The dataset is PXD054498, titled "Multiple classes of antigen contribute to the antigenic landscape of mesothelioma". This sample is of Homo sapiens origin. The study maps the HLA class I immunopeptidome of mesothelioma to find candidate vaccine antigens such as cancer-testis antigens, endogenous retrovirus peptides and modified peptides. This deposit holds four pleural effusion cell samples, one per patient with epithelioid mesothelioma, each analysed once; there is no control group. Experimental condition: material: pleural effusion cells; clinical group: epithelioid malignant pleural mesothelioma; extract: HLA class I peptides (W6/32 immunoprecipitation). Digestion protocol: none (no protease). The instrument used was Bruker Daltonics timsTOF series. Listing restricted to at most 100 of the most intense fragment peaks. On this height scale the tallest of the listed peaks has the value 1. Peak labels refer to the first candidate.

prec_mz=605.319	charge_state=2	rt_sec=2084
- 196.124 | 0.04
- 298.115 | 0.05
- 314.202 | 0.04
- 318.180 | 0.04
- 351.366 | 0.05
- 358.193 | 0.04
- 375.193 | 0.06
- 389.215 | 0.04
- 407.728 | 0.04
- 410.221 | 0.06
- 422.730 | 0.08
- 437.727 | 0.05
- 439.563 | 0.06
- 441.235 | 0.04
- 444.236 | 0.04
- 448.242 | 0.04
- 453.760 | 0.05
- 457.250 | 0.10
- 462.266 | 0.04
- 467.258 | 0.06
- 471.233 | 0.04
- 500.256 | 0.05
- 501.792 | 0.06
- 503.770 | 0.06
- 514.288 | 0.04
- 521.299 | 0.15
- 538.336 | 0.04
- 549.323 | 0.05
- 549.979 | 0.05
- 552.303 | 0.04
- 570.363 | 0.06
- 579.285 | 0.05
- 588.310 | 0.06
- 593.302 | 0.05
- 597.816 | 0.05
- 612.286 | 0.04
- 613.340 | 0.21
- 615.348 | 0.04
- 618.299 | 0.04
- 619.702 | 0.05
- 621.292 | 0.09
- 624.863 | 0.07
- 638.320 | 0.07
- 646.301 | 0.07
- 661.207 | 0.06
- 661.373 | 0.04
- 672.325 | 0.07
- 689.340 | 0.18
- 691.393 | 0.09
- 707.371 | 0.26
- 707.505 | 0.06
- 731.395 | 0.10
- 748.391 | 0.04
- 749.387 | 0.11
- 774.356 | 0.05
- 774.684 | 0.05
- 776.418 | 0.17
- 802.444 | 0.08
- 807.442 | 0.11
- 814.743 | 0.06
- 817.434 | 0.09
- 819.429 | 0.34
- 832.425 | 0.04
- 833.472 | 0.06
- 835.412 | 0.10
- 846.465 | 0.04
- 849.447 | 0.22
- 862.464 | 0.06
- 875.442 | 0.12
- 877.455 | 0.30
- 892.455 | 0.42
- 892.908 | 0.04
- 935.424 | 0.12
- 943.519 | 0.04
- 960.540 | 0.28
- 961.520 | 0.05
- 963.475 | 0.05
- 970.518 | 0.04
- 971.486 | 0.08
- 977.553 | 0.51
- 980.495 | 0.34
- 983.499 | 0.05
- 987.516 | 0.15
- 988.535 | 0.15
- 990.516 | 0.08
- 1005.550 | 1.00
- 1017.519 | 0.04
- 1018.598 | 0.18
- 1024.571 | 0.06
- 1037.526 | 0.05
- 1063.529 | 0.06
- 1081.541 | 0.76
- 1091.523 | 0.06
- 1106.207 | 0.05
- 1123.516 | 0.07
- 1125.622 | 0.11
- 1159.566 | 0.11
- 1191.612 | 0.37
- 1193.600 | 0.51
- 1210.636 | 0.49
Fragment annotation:
y2: 318.18
y3: 375.19
y5: 689.34
y6: 817.43
y7: 980.50
y8: 1081.54
b4: 521.30
b5: 707.37
b7: 892.46
b8: 1005.55
y5-NH3: 672.33
y7-NH3: 963.48
y8-H2O: 1063.53
b7-NH3: 875.44
b7-H2O++: 437.73
b8-H2O: 987.52
b8-NH3: 988.54
a8: 977.55
int KWQG: 500.26
int TYKW: 579.29
Ranking:
- KTYKWQGLW, probability 99%
PTMs: none; Elemental formula: C60H84N14O13; Monoisotopic mass: 1208.6342 Da; Backbone bonds with an ion: 8 of 8; From protein: Phosphatidylserine synthase 2 (PTDSS2, Q9BVG9); Taxon: Homo sapiens; Observed mass: 1208.623 Da